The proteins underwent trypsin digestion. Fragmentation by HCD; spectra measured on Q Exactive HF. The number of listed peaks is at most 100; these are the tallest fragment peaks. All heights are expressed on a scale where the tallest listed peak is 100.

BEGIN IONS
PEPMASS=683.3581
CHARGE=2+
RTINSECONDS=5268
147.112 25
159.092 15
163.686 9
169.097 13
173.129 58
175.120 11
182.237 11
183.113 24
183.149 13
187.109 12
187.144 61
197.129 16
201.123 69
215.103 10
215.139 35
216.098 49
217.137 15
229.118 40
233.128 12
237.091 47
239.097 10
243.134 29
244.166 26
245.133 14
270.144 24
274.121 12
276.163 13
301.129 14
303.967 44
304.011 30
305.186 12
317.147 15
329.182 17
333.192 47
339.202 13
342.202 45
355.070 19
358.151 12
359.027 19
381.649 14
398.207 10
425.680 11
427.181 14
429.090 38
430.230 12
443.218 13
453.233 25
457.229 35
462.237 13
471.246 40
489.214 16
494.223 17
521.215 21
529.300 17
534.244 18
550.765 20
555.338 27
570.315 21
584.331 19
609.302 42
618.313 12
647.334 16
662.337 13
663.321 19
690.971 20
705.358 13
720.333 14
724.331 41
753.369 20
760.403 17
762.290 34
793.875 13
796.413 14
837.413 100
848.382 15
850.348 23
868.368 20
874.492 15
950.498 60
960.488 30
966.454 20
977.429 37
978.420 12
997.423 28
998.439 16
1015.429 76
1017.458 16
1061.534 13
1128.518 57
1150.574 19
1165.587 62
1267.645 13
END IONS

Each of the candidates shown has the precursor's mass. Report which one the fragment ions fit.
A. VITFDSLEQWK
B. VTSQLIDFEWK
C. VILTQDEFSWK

Best fit: B

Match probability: 99%
Fragment matches: 147.112: y1, 159.092: immonium W, 173.129: a2, 183.113: b2-H2O, 201.123: b2, 270.144: b3-H2O, 317.147: internal TSQ, 329.182: internal SQL, 333.192: y2, 342.202: internal LID, 398.207: b4-H2O, 430.230: internal TSQL, 462.237: y3, 529.300: b5, 609.302: y4, 724.331: y5, 837.413: y6, 950.498: y7, 1061.534: y8-NH3, 1165.587: y9
Further peaks fit a co-eluting peptide: RFEETGQELAELLEEEK, charge 3, m/z 684.01; its peaks: 534.244: y4, 720.333: b6, 960.488: y8, 977.429: b8